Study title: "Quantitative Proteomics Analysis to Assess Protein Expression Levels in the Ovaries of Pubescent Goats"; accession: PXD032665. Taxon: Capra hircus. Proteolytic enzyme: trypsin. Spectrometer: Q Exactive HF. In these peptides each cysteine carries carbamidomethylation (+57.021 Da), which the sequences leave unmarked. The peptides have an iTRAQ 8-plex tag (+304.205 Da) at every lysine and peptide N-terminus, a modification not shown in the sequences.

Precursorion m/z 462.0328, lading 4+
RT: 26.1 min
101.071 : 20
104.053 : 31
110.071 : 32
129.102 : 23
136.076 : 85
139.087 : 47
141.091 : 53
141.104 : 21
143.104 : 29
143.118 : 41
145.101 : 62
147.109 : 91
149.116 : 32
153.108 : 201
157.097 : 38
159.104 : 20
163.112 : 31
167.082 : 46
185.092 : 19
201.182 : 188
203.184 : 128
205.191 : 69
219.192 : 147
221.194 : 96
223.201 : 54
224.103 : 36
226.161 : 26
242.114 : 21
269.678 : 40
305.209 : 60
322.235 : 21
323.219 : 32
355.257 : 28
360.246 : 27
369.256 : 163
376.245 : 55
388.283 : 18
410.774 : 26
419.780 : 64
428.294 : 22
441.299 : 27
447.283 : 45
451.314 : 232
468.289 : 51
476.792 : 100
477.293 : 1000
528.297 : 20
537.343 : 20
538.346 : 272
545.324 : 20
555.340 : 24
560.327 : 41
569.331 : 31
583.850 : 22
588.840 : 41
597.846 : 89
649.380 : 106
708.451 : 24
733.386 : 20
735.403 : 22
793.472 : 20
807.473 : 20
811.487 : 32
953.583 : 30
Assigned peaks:
451.314 y1+
226.161 y1++
538.346 y2+
269.678 y2++
708.451 y4+
369.256 b1++
419.780 b2++
953.583 b3+
477.293 b3++
569.331 b5++
597.846 b6++
410.774 b2-H2O++
468.289 b3-H2O++
560.327 b5-H2O++
588.840 b6-H2O++
157.097 int(PS-CO)
167.082 int(PS-H2O)
185.092 int(PS)
305.209 cleaved tag
First choice: KTDPSGLSK, almost certain
Theoretical neutral mass: 1844.1135 Da; Backbone bonds with an ion: 7 of 8